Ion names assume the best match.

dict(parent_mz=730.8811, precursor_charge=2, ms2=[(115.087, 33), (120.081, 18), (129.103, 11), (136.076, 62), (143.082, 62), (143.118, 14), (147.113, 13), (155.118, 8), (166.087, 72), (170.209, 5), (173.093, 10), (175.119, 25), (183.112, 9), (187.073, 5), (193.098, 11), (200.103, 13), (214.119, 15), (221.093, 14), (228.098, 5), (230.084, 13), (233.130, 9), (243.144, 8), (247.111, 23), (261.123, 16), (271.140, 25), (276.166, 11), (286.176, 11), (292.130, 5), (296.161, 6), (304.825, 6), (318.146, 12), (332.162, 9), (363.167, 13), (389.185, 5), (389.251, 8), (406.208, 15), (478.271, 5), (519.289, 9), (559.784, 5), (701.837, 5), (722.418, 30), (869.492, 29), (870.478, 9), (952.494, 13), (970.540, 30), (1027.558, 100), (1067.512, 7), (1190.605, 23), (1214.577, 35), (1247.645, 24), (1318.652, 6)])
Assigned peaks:
- a2, 115.087
- imm. F, 120.081
- imm. Y, 136.076
- b2, 143.082
- y1, 175.119
- int GY-CO, 193.098
- int AAG, 200.103
- b3, 214.119
- int GY, 221.093
- a4, 243.144
- b4, 271.140
- y2, 276.166
- int AGY, 292.130
- int AAGY, 363.167
- y3, 389.251
- y6, 722.418
- y7, 869.492
- y8, 970.540
- y9, 1027.558
- y11, 1247.645
Candidates:
* AAAGYGTFGYLITR	very high
Modifications: none; Molecular formula: C68H101N17O19; Monoisotopic mass: 1459.7460 Da; Error: +1.2 ppm; Backbone bonds with an ion: 10 of 13; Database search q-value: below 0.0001; Source protein: Uncharacterized ATPase YjoB (yjoB, O34703); Protein positions: 18-31; Residues whose order the peaks leave open: G9-L11

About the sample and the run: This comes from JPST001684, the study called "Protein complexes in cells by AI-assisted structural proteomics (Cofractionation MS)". The sample derives from Bacillus subtilis subsp. subtilis str. 168. Experimental condition: strain: 168. The digestion used trypsin. MS used: Q Exactive.